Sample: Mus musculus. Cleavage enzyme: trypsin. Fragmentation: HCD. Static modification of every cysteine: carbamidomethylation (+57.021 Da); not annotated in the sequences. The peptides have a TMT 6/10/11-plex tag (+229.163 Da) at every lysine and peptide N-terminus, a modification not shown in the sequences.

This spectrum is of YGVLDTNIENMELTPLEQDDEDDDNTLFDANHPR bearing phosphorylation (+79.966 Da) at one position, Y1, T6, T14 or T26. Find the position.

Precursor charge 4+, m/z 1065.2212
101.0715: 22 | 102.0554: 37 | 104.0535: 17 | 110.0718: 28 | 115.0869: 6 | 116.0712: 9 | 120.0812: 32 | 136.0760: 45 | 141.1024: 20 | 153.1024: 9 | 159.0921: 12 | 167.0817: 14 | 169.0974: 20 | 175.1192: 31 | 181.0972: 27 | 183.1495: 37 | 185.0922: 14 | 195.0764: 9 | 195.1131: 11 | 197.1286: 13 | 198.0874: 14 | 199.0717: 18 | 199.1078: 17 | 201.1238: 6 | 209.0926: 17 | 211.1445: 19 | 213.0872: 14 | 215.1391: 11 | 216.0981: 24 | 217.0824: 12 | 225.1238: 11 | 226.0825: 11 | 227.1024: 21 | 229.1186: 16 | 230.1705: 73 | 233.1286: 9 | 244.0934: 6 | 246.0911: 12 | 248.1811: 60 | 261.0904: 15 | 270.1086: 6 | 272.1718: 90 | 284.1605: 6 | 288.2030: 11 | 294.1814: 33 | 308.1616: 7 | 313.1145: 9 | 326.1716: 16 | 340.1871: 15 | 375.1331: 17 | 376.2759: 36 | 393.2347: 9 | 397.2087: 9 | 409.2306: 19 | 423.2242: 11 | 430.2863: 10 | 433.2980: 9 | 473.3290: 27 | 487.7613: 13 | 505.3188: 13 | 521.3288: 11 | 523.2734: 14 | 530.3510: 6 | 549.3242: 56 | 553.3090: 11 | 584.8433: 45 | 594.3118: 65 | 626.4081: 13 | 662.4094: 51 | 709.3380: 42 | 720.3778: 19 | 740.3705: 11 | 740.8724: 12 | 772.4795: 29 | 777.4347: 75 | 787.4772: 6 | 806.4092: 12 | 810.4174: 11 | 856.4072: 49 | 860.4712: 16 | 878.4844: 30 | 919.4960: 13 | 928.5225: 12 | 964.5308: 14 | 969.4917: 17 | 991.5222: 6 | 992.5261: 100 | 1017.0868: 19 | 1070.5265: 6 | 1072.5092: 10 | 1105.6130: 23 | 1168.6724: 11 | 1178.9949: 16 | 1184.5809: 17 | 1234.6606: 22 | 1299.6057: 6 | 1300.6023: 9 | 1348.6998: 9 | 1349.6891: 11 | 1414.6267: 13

Compatible with b(6) at 878.4844, b(7) at 992.5261 and b(8) at 1105.6130: T14. Not compatible: T6. y(10) at 1184.5809, y(11) at 1299.6057 and y(12) at 1414.6267: consistent with T14, not with T26. T14 fits b(3) at 549.3242, b(5) at 777.4347 and b(7) at 992.5261; the alternative, Y1, fails to. YGVLDTNIENMELT(ph)PLEQDDEDDDNTLFDANHPR, with T14 as the site.

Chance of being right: 99%
Fragment ions:
101.0715  immonium Q
102.0554  immonium E
104.0535  immonium M
110.0718  immonium H
120.0812  immonium F
136.0760  immonium Y
175.1192  y(1)
183.1495  internal PL-CO
197.1286  internal TL-H2O
198.0874  internal TN-H2O
199.0717  internal DT-H2O
201.1238  internal LD-CO
211.1445  internal PL
215.1391  internal TL
216.0981  internal TN
217.0824  internal DT
226.0825  internal EN-H2O
229.1186  internal LD
230.1705  tag ion
244.0934  internal EN
246.0911  internal NM
261.0904  internal ME
272.1718  y(2)
340.1871  internal PLE
375.1331  internal ENM
393.2347  b(1)
409.2306  y(3)
521.3288  a(3)
523.2734  y(4)
549.3242  b(3)
594.3118  y(5)
662.4094  b(4)
709.3380  y(6)
777.4347  b(5)
856.4072  y(7)
860.4712  b(6)-H2O
878.4844  b(6)
964.5308  a(7)
969.4917  y(8)
992.5261  b(7)
1105.6130  b(8)
1184.5809  y(10)
1234.6606  b(9)
1299.6057  y(11)
1348.6998  b(10)
1414.6267  y(12)